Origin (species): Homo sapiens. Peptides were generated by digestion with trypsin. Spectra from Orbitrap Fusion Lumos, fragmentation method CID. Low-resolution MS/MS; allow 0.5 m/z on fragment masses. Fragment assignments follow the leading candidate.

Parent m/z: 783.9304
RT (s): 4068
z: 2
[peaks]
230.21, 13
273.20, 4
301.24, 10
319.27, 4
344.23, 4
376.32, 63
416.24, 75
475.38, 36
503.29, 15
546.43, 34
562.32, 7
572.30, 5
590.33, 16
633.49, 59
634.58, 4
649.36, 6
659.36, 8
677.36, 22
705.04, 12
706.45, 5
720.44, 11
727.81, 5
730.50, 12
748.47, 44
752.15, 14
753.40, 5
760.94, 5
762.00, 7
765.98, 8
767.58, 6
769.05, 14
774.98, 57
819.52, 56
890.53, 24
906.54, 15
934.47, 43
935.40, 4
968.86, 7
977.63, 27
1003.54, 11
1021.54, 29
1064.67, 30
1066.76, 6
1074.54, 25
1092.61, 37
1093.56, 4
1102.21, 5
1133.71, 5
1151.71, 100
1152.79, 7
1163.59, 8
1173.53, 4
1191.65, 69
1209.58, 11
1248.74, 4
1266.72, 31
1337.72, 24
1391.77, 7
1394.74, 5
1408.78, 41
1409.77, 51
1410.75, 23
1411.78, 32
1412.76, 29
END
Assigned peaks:
* 376.32 = y1 +K(+229.16)
* 546.43 = y3 +AV
* 633.49 = y4 +S
* 819.52 = y5 +W
* 890.53 = y6 +A
* 977.63 = y7 +S
* 1064.67 = y8 +S
* 1151.71 = y9 +S
* 1266.72 = y10 +D
* 301.24 = b1 +(+229.16)-A
* 416.24 = b2 +D
* 503.29 = b3 +S
* 590.33 = b4 +S
* 677.36 = b5 +S
* 748.47 = b6 +A
* 934.47 = b7 +W
* 1021.54 = b8 +S
* 1092.61 = b9 +A
* 1191.65 = b10 +V
* 1133.71 = y9-H2O
* 1248.74 = y10-H2O
* 572.30 = b4-H2O
* 659.36 = b5-H2O
* 730.50 = b6-H2O
* 1003.54 = b8-H2O
* 1074.54 = b9-H2O
* 1173.53 = b10-H2O
* 273.20 = a1
* 562.32 = a4
* 649.36 = a5
* 720.44 = a6
* 906.54 = a7
* 475.38 = y2 or a3
* 774.98 = precursor-H2O^2
* 634.58 = y4 M+1
* 935.40 = b7 M+1
* 1093.56 = b9 M+1
* 1152.79 = y9 M+1
Candidates:
- (+229.16)-ADSSSAWSAVK(+229.16) - 99%
Theoretical neutral mass: 1565.8455 Da
Backbone bonds with an ion: 10 of 10
Taxon: Homo sapiens
Precursor neutral mass: 1565.846 Da